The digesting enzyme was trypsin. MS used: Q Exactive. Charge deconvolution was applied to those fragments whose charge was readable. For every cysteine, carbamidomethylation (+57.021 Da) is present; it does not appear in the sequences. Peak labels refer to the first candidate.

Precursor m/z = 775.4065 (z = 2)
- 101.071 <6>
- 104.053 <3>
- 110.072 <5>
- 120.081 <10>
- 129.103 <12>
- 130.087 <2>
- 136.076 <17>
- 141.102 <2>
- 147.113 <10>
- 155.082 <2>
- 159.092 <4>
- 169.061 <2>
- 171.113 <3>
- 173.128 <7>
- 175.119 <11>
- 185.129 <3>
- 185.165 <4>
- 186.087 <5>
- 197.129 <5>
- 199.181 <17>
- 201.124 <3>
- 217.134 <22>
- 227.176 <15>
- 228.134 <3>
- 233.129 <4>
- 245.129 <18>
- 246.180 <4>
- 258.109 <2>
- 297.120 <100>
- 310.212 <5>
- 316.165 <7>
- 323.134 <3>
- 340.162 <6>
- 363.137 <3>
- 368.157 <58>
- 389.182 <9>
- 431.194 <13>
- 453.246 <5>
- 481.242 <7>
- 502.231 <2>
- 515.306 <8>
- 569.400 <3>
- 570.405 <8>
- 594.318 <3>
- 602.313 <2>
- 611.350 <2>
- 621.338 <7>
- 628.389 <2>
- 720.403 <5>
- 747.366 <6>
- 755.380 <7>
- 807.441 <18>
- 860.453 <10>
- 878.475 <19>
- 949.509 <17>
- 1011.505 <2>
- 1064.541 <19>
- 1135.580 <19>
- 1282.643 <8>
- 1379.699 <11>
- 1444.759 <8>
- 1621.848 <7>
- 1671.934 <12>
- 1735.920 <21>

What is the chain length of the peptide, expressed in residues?
It contains 15 residues.

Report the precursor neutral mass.
Neutral mass = 2 × (m/z − 1.00728) = 1548.798 Da.

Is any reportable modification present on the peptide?
No.

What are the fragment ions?
1064.541 y10, 878.475 y8, 1135.580 y11, 807.441 y7, 949.509 y9, 431.194 internal PFAD, 175.119 y1, 1379.699 y13, 120.081 F immonium, 1282.643 y12, 621.338 y5, 316.165 internal APF, 720.403 y6, 104.053 M immonium, 171.113 b2, 502.231 internal PFADA, 258.109 internal ADA

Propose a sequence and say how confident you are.
VAPFADAASVTTIMR 99%

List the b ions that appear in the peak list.
b2.

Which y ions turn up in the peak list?
y1, y5, y6, y7, y8, y9, y10, y11, y12 and y13.

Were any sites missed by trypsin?
No missed sites.

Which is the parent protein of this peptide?
RNA-editing substrate-binding complex 6 protein domain-containing protein (Tb06.4M18.600, Q584T3), residues 546 to 560.